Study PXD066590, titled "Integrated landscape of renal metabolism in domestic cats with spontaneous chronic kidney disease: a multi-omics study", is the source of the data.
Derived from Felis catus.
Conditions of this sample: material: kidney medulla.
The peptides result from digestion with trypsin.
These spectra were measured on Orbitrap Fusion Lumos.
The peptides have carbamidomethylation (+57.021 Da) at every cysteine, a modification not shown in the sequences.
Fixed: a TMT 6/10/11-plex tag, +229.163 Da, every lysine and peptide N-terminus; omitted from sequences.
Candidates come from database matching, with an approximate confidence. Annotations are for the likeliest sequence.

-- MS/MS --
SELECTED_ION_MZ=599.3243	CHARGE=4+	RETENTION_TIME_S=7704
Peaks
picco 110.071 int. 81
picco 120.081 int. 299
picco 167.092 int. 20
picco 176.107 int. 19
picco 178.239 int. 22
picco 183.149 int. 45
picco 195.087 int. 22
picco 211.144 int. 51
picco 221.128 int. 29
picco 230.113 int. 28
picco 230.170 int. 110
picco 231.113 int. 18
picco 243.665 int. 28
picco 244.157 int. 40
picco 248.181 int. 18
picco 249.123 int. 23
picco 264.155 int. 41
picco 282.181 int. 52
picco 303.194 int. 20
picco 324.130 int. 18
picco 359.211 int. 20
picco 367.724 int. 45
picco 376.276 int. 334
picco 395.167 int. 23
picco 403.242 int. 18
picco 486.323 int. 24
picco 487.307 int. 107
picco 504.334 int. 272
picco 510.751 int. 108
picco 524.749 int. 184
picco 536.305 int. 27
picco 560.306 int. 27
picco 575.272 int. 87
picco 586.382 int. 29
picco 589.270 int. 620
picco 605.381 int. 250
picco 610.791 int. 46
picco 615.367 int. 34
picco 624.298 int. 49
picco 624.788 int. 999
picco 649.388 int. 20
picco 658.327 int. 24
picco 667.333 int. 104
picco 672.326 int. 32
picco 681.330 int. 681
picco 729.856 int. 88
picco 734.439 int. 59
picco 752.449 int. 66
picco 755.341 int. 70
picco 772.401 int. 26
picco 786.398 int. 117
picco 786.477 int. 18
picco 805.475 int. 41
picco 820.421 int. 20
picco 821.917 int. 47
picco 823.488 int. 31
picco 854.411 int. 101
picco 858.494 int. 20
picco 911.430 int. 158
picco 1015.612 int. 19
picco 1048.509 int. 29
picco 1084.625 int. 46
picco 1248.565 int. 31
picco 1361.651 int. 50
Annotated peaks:
110.071	immonium H
120.081	immonium F
167.092	internal-GH-CO
183.149	internal-LP-CO
195.087	internal-GH
211.144	internal-LP
221.128	internal-FT-CO
230.113	internal-TQ
230.170	intact tag
231.113	internal-FT-H2O
244.157	y2-NH3++
249.123	internal-FT
282.181	internal-ALP
303.194	y3++
324.130	internal-GHE
367.724	y4-H2O++
376.276	y1
395.167	internal-GHEA
403.242	y5-H2O++
486.323	y2-H2O
487.307	y2-NH3
504.334	y2
524.749	b7++
589.270	b8++
605.381	y3
624.298	b3
624.788	b9++
672.326	b10-H2O++
681.330	b10++
729.856	b11++
734.439	y4-H2O
752.449	y4
755.341	b4
786.398	b12++
805.475	y5-H2O
821.917	b13++
823.488	y5
854.411	b5
911.430	b6
1015.612	y7-H2O
1248.565	b9
1361.651	b10
Candidates, best first:
1. FSCMVGHEALPLAFTQK, 0.99
Theoretical neutral mass: 2393.2641 Da; Error: +1.6 ppm; Explained intensity: 87%; Cleavages seen: 14 of 16; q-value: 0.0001; Precursor neutral mass: 2393.268 Da; Stretches of unproven order: F1-C3